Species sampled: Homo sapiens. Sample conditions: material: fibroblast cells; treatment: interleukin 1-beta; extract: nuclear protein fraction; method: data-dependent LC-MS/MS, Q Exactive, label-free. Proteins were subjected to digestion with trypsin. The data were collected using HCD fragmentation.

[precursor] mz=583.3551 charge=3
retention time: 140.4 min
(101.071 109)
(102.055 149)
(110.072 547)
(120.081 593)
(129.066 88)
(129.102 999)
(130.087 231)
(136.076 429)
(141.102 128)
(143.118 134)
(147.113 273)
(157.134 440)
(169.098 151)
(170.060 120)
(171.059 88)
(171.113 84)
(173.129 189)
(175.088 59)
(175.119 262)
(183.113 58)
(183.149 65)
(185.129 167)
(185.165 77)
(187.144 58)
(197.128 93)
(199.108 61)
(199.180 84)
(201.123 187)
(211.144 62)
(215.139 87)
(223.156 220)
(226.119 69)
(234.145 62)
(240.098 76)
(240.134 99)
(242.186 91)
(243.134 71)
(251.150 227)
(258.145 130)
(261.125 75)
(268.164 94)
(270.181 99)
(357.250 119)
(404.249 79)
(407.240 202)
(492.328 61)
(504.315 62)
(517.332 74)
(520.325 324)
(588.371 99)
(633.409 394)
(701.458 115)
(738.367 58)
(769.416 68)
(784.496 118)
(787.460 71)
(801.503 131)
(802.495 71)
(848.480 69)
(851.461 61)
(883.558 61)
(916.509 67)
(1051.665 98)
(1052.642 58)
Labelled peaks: [(102.055, "E immonium"), (110.072, "H immonium"), (129.102, "y1-H2O"), (130.087, "y1-NH3"), (147.113, "y1"), (223.156, "a2"), (251.150, "b2"), (258.145, "y2-H2O"), (268.164, "internal PAV"), (270.181, "internal LGV"), (404.249, "y3"), (407.240, "b4"), (492.328, "a5"), (517.332, "y4"), (520.325, "b5"), (588.371, "y5"), (633.409, "b6"), (701.458, "y6"), (784.496, "y7-CH4SO"), (801.503, "b8"), (848.480, "y7"), (883.558, "y8-CH4SO")]
Best match: HLGVILPAVM[Oxidation]LALKEK (prob. 0.99)
Mods: oxidation on M10
Elemental formula: C81H142N20O20S
Backbone bonds with an ion: 11 of 15
Protein: Stalled ribosome sensor GCN1 (GCN1, Q92616)
Organism: Homo sapiens
Measured neutral mass: 1747.043 Da
Order not fixed by the main ion series: H1-L2, G3-V4, P7-A8, K14-E15